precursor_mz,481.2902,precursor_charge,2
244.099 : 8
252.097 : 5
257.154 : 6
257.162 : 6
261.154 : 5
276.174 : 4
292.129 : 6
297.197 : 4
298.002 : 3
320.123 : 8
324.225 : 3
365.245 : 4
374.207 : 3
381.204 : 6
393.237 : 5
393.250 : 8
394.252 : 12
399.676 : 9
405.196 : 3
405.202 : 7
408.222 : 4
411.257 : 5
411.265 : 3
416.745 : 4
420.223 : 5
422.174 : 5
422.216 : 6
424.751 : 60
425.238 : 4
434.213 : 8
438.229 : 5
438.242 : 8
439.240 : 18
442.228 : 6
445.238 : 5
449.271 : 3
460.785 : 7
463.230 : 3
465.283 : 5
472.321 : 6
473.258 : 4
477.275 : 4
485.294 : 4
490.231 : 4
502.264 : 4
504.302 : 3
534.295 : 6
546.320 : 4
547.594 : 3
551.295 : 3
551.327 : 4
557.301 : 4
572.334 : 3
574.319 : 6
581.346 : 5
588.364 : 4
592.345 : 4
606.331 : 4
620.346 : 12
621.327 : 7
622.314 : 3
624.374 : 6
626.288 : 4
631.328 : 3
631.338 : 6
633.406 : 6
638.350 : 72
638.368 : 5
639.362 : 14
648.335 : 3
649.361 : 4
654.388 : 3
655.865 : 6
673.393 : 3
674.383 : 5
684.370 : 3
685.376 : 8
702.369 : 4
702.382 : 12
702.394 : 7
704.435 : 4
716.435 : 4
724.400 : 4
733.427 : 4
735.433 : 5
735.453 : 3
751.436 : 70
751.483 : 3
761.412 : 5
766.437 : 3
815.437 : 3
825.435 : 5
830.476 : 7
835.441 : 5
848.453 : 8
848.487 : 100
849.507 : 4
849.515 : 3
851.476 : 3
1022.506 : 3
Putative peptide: IPLSLYQK
Probability: 0.98
Other contenders: -
PTMs: none
Elemental formula: C46H76N10O12
Theoretical neutral mass: 960.5644 Da
Error: +1.5 ppm
Intensity explained: 50%
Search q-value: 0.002
From protein: Uncharacterized protein (NEF87_003829, A0ABY6HVL2)
Position in protein: 122-129
Measured neutral mass: 960.566 Da
Peak annotations: 438.229 -> y3 | 551.327 -> y4 | 638.350 -> y5 | 751.436 -> y6 | 848.487 -> y7 | 424.751 -> y7++ | 324.225 -> b3 | 411.257 -> b4 | 257.162 -> y2-H2O | 420.223 -> y3-H2O | 534.295 -> y4-NH3 | 620.346 -> y5-H2O | 621.327 -> y5-NH3 | 733.427 -> y6-H2O | 830.476 -> y7-H2O | 393.250 -> b4-H2O | 292.129 -> internal-YQ | 574.319 -> internal-PLSLY | 702.382 -> internal-PLSLYQ

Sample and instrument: The sample under study is from Candidatus Lokiarchaeum ossiferum. Sample conditions: material: formaldehyde-crosslinked cell lysate; treatment: anti-Lokiactin antibody pull-down; extract: immunoprecipitation, on-bead digest. The protease here was trypsin. For these measurements the instrument was timsTOF HT.